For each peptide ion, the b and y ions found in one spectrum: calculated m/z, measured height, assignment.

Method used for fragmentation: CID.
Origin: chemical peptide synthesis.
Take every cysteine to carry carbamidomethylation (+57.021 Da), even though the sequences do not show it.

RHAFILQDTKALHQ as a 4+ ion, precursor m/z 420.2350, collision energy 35
147.076	9	y1
171.429	1	b4+++
183.106	3	b3++
199.113	1	y3++
209.124	1	b5+++
233.138	2	y6+++
234.632	1	y4++
256.640	10	b4++
284.135	4	y2
289.505	1	b7+++
294.167	11	b2
313.182	7	b5++
314.166	1	y8+++
327.847	1	b8+++
349.203	100	y6++
351.861	3	y9+++
361.530	1	b9+++
365.204	18	b3
369.724	9	b6++
389.556	5	y10+++
397.219	3	y3
404.228	1	b10+++
406.717	2	y7++
433.753	10	b7++
438.579	4	y11+++
462.258	7	y12+++
465.602	1	b12+++
468.257	15	y4
470.746	10	y8++
491.267	67	b8++
511.288	19	b13+++
512.273	25	b4
527.288	50	y9++
541.791	3	b9++
583.830	30	y10++
596.352	2	y5
605.838	1	b10++
625.357	21	b5
641.357	2	b11++
657.364	10	y11++
692.883	3	y12++
697.399	6	y6
697.899	6	b12++
738.441	11	b6
761.412	1	y13++
766.428	1	b13++
812.426	2	y7
866.500	1	b7
940.485	1	y8
981.526	1	b8
1053.569	1	y9
1082.574	1	b9

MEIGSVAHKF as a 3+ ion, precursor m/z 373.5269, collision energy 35
166.086	5	y1
216.124	2	y3++
251.642	4	y4++
261.090	22	b2
294.181	3	y2
301.176	2	y5++
344.692	4	y6++
413.200	1	b8++
429.745	100	y8++
431.196	5	b4
431.240	5	y3
477.247	2	b9++
494.267	47	y9++
502.277	8	y4
518.228	1	b5
601.346	2	y5
617.296	1	b6
688.333	1	b7
688.378	1	y6
745.399	2	y7
825.392	1	b8
858.483	1	y8

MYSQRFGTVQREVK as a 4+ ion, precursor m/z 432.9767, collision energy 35
147.113	1	y1
188.116	1	y3++
246.181	6	y2
253.489	1	y6+++
266.166	1	y4++
287.171	1	y7+++
295.111	4	b2
306.179	1	y8+++
330.195	1	y5++
333.655	1	b5++
355.201	1	y9+++
375.224	1	y3
379.730	1	y6++
382.143	1	b3
407.189	1	b6++
407.235	1	y10+++
449.921	2	y11+++
452.228	1	b11+++
458.764	1	y8++
478.932	100	y12+++
486.224	1	b8++
528.265	14	b13+++
531.325	1	y4
532.298	1	y9++
599.787	1	b10++
610.349	1	y10++
659.383	1	y5
666.303	1	b5
674.378	1	y11++
677.838	4	b11++
717.894	1	y12++
742.359	1	b12++
758.452	1	y6
791.893	1	b13++
799.426	1	y13++
859.500	1	y7
870.393	1	b7
916.521	1	y8
971.440	1	b8
1063.589	1	y9

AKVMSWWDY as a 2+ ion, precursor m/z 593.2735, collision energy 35
182.081	30	y1
200.139	9	b2
297.108	29	y2
299.208	4	b3
352.183	1	b6++
430.248	93	b4
445.223	3	b7++
483.187	61	y3
502.737	48	b8++
517.280	28	b5
669.267	26	y4
703.360	62	b6
756.299	73	y5
887.339	10	y6
889.439	50	b7
986.408	23	y7
1004.466	100	b8
1114.503	1	y8

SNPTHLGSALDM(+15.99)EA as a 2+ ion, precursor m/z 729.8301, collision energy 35
219.098	1	y2
299.135	1	b3
354.177	1	b7++
366.133	5	y3
397.693	1	b8++
400.183	1	b4
433.212	1	b9++
481.160	9	y4
489.754	1	b10++
530.242	1	y10++
537.242	3	b5
547.267	1	b11++
594.244	7	y5
620.785	10	b12++
629.293	100	y12++
650.326	7	b6
665.281	4	y6
685.306	36	b13++
686.314	2	y13++
707.347	6	b7
752.313	3	y7
794.379	5	b8
809.335	6	y8
865.416	9	b9
922.419	5	y9
978.500	24	b10
1059.478	4	y10
1093.527	10	b11
1160.525	1	y11
1240.563	5	b12
1257.578	8	y12

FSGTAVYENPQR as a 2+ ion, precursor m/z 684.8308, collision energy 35
235.108	1	b2
292.129	1	b3
303.178	1	y2
393.177	3	b4
400.230	20	y3
453.227	1	y7++
464.214	8	b5
488.746	1	y8++
514.273	27	y4
539.270	1	y9++
563.282	22	b6
567.781	8	y10++
611.297	3	y11++
643.316	30	y5
726.346	6	b7
806.379	100	y6
855.388	9	b8
905.448	44	y7
969.431	9	b9
976.485	19	y8
1066.484	1	b10
1077.532	2	y9
1134.554	4	y10
1194.543	3	b11
1221.586	1	y11

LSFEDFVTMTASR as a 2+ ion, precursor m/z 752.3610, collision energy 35
262.151	6	y2
333.188	12	y3
348.192	1	b3
383.200	1	y7++
434.236	39	y4
456.734	1	y8++
477.234	7	b4
514.247	1	y9++
565.276	33	y5
578.769	1	y10++
592.261	14	b5
652.303	36	y11++
666.324	100	y6
695.819	3	y12++
739.330	14	b6
765.392	48	y7
838.398	32	b7
912.461	31	y8
939.446	11	b8
1027.488	37	y9
1070.486	13	b9
1156.530	18	y10
1171.534	5	b10
1242.571	3	b11
1303.599	9	y11
1329.603	2	b12
1390.631	2	y12

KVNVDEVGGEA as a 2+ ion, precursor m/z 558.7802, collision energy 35
219.098	3	y2
228.171	1	b2
276.119	3	y3
333.140	13	y4
342.214	4	b3
343.179	4	b6++
421.224	1	b8++
432.209	11	y5
441.282	29	b4
449.735	6	b9++
514.256	100	b10++
676.278	17	y7
685.352	14	b6
775.347	4	y8
784.420	42	b7
841.441	9	b8
889.390	3	y9
898.463	12	b9
988.458	1	y10
1027.505	4	b10

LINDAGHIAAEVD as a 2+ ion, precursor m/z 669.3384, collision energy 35
227.175	2	b2
233.113	7	y2
341.218	2	b3
361.185	1	b7++
362.156	3	y3
406.201	1	y8++
433.193	6	y4
453.246	1	b9++
456.245	3	b4
488.764	3	b10++
499.233	1	y10++
504.230	6	y5
527.282	3	b5
553.285	54	b11++
556.254	7	y11++
584.304	3	b6
602.820	100	b12++
617.314	4	y6
721.363	2	b7
754.373	1	y7
811.394	4	y8
834.447	4	b8
882.432	3	y9
905.484	15	b9
976.521	17	b10
997.458	2	y10
1105.564	38	b11
1111.501	7	y11
1204.632	1	b12
1224.585	1	y12

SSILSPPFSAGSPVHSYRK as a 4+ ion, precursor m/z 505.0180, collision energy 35
147.113	2	y1
152.111	1	y2++
156.097	1	y3+++
175.071	8	b2
185.108	4	y4+++
233.642	2	y3++
263.817	1	y6+++
277.158	2	y4++
288.155	15	b3
296.168	2	y7+++
303.214	3	y2
325.179	3	y8+++
344.186	3	y9+++
345.688	3	y5++
367.865	6	y10+++
395.222	3	y6++
396.876	32	y11+++
401.239	31	b4
443.748	8	y7++
466.277	9	y3
478.249	19	y13+++
487.264	58	y8++
488.271	47	b5
515.775	100	y9++
539.611	83	y15+++
551.294	43	y10++
553.309	6	y4
577.306	77	y16+++
585.324	19	b6
594.810	95	y11++
615.000	41	y17+++
624.320	10	b18+++
644.011	19	y18+++
668.344	24	y12++
682.377	15	b7
690.368	6	y5
716.870	15	y13++
765.397	7	y14++
776.394	1	b16++
789.437	1	y6
808.913	18	y15++
829.445	8	b8
916.477	2	b9
921.997	1	y17++
973.521	1	y8
1030.543	1	y9
1044.536	1	b11
1101.580	1	y10
1188.612	1	y11

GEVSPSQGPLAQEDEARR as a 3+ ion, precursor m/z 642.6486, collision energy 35
187.071	3	b2
201.632	1	y3++
266.154	1	y4++
286.140	6	b3
323.667	1	y5++
331.220	1	y2
373.172	12	b4
388.188	1	y6++
452.218	1	y7++
470.225	1	b5
487.736	1	y8++
531.300	1	y4
544.278	1	y9++
557.257	1	b6
592.805	2	y10++
621.315	9	y11++
646.327	1	y5
685.315	4	b7
685.345	4	y12++
728.861	4	y13++
742.337	1	b8
775.369	1	y6
777.387	100	y14++
820.903	79	y15++
870.437	29	y16++
876.413	1	b17++
934.958	1	y17++
952.473	1	b10
974.465	1	y8
1023.511	1	b11
1087.549	1	y9
1280.612	1	b13

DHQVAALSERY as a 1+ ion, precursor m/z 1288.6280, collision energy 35
381.152	1	b3
467.225	1	y3
480.220	1	b4
551.257	1	b5
554.257	1	y4
622.294	2	b6
667.341	1	y5
735.378	3	b7
738.378	1	y6
809.415	1	y7
822.410	1	b8
908.484	1	y8
951.453	1	b9
1036.542	1	y9
1107.554	4	b10
1173.601	100	y10

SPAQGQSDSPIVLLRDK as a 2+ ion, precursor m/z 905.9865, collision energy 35
256.129	1	b3
262.140	1	y2
384.188	9	b4
418.241	9	y3
441.209	3	b5
531.325	16	y4
569.268	7	b6
578.340	1	y10++
644.409	39	y5
656.300	4	b7
685.886	2	y12++
714.396	7	y13++
743.477	24	y6
771.327	41	b8
775.420	7	b15++
778.426	22	y14++
813.944	46	y15++
832.934	23	b16++
856.561	6	y7
858.359	4	b9
862.471	19	y16++
953.614	29	y8
955.412	4	b10
1040.646	100	y9
1068.496	7	b11
1155.673	16	y10
1167.564	17	b12
1242.705	33	y11
1280.648	9	b13
1370.764	7	y12
1393.732	8	b14
1427.785	34	y13
1549.833	5	b15
1555.844	5	y14
1626.881	3	y15
1664.860	4	b16